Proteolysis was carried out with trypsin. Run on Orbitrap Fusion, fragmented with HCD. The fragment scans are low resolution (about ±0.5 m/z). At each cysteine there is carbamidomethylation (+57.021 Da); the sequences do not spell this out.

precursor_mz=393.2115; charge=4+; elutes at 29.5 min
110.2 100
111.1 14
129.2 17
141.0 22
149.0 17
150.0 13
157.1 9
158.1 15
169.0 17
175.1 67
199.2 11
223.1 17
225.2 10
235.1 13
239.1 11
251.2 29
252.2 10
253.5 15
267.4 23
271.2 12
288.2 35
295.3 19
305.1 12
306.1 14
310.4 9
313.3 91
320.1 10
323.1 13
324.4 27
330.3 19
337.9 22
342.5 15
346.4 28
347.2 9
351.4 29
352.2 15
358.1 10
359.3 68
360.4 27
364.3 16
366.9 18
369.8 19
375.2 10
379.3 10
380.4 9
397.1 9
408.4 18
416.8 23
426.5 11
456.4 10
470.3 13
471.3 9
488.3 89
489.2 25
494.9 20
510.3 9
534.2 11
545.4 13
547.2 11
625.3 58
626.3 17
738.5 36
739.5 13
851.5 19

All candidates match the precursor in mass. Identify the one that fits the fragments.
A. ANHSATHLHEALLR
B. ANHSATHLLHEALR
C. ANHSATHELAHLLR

The answer is ANHSATHLLHEALR, option B. Counting the matched b and y ions gives 14 for A, 17 for B and 12 for C.

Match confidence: 99%
Labelled peaks:
  175.1 y1
  288.2 y2
  359.3 y3
  488.3 y4
  625.3 y5
  313.3 y5 2+
  738.5 y6
  851.5 y7
  426.5 y7 2+
  494.9 y8 2+
  545.4 y9 2+
  323.1 b3
  157.1 y1-H2O
  271.2 y2-NH3
  470.3 y4-H2O
  305.1 b3-H2O
  306.1 b3-NH3
  158.1 a2 or y1-NH3
  416.8 b8 2+ or y11 3+
  110.2 immonium H
  489.2 y4 iso1
  626.3 y5 iso1
  739.5 y6 iso1